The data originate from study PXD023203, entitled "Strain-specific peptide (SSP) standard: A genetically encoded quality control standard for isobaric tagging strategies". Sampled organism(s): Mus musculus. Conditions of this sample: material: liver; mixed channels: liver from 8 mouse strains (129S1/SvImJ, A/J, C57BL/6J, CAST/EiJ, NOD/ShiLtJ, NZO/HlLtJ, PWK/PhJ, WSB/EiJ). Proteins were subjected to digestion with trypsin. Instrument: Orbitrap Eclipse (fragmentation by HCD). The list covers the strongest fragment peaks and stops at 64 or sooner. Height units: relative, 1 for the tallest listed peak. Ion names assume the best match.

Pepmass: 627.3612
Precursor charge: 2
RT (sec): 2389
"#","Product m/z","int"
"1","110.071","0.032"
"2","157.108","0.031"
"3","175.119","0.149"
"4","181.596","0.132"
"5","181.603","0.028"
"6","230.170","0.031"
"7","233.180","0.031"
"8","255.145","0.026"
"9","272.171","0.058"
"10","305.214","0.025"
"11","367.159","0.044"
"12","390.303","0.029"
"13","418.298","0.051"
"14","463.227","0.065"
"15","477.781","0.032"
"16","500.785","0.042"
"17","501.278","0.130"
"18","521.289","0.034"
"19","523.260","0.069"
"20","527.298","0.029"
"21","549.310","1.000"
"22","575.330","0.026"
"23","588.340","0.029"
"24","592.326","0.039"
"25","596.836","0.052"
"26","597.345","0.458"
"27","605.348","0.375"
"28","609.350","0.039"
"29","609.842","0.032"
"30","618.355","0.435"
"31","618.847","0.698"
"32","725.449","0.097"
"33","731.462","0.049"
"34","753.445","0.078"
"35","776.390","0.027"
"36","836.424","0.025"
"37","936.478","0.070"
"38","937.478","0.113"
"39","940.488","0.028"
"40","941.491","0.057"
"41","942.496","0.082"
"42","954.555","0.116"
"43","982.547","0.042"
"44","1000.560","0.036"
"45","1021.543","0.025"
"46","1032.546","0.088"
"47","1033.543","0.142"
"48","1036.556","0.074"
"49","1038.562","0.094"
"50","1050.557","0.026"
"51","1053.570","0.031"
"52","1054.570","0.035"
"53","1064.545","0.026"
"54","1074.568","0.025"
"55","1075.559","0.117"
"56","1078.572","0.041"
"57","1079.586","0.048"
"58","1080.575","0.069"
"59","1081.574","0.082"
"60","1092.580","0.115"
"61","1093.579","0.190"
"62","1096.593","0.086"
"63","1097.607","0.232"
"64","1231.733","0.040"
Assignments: 175.119 y1 +R, 272.171 y2 +P, 501.278 y5 +GTA, 836.424 y8 +IAE[+21.9819], 418.298 b1 +[+304.2071]-L, 753.445 b4 +IAE[+21.9819], 982.547 b7 +GTA, 157.108 y1-H2O, 255.145 y2-NH3, 390.303 a1, 725.449 a4, 954.555 a7, 618.355 parent-H2O^2, 618.847 parent-NH3^2, 305.214 intact tag
Peptide: [+304.2071]-LIAEGTAPR, carrying a sodium ion in place of a proton (+21.982 Da) at an undetermined site, 70% or something else, 30%
Precursor neutral mass: 1252.708 Da